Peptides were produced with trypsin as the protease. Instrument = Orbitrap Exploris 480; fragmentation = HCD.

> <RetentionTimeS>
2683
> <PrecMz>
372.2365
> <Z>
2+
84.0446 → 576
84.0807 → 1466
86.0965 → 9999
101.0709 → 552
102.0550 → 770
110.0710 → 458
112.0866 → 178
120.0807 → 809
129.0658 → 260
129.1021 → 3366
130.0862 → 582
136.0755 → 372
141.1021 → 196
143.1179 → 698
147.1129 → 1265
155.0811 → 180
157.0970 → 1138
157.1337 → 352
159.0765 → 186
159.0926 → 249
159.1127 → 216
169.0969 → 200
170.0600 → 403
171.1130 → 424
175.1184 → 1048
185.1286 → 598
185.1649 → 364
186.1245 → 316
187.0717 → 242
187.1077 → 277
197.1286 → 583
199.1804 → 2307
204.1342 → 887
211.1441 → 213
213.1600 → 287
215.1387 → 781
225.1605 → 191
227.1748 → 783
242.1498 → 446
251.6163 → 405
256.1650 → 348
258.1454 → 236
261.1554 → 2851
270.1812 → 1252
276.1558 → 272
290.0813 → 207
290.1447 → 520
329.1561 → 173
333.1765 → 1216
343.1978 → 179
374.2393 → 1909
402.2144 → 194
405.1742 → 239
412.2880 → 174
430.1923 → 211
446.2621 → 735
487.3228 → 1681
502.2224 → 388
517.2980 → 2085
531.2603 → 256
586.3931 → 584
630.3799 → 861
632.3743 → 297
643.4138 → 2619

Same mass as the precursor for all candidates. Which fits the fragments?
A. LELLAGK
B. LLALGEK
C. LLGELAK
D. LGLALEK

Choice B, LLALGEK.

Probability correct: 0.99
Assignments: [(86.0965, "Imm-L/I"), (129.1021, "y1-H2O+"), (199.1804, "a2+"), (517.2980, "y5+"), (84.0807, "Imm-K-NH3"), (147.1129, "y1+"), (333.1765, "y3+"), (630.3799, "y6+"), (227.1748, "b2+"), (102.0550, "Imm-E"), (446.2621, "y4+"), (130.0862, "y1-NH3+"), (84.0446, "Imm-E-H2O"), (242.1498, "internal ALG"), (276.1558, "y2+"), (258.1454, "y2-H2O+")]
Probable co-eluting peptide: VGVLLGGK/2 at m/z 371.74, with b2+ 157.0970, y2+ 204.1342, b3+ 256.1650, y3+ 261.1554, y4+ 374.2393, y5+ 487.3228, y6+ 586.3931, y7+ 643.4138